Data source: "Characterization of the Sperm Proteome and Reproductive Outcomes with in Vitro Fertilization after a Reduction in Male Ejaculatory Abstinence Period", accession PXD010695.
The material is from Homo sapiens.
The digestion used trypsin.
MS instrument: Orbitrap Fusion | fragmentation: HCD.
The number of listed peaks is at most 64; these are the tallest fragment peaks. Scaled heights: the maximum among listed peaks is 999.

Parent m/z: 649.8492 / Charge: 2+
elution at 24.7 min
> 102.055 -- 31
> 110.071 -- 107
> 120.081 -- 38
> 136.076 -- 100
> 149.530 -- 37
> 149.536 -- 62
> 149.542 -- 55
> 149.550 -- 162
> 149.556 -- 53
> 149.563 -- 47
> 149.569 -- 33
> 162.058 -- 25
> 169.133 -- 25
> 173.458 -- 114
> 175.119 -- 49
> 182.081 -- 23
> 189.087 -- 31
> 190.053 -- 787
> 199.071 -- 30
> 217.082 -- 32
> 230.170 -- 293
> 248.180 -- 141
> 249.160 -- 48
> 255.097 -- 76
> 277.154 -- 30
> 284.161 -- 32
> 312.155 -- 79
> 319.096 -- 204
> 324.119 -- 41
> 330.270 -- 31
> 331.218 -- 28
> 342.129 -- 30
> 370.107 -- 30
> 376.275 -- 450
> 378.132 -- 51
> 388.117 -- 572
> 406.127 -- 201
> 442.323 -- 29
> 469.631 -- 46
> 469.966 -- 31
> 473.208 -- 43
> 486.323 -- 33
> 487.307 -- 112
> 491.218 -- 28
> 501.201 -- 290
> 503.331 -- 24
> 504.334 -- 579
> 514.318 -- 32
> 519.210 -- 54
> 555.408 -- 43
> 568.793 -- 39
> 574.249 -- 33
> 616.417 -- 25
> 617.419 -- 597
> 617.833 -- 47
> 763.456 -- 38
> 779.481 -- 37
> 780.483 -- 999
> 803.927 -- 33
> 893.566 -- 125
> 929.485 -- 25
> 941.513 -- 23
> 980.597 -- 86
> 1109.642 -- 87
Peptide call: [Acetyl]-M[Oxidation]ESIYLQK[TMT6plex]
How sure: 0.99
Modifications: acetylation on the N-terminus, oxidation on M1 and a TMT 6/10/11-plex tag on K8 | Share of listed intensity explained: 78% | Bond coverage: 7 of 7 | From protein: DPY30 domain-containing protein 1 (DYDC1, Q8WWB3) | Taxon: Homo sapiens | Stretches of unproven order: none
Peaks accounted for:
m/z 780.483: y4+
m/z 190.053: b1+
m/z 617.419: y3+
m/z 504.334: y2+
m/z 388.117: b3-H2O+
m/z 376.275: y1+
m/z 230.170: whole tag
m/z 501.201: b4-H2O+
m/z 319.096: b2+
m/z 406.127: b3+
m/z 893.566: y5+
m/z 487.307: y2-NH3+
m/z 136.076: imm(Y)
m/z 1109.642: y7+
m/z 980.597: y6+
m/z 255.097: b2-CH4SO+
m/z 519.210: b4+
m/z 378.132: a3+
m/z 249.160: int IY-CO
m/z 763.456: y4-NH3+
m/z 486.323: y2-H2O+
m/z 217.082: int ES
m/z 102.055: imm(E)
m/z 189.087: int ES-CO
m/z 342.129: b3-CH4SO+
m/z 199.071: int ES-H2O
m/z 277.154: int IY
m/z 491.218: a4+
m/z 162.058: a1+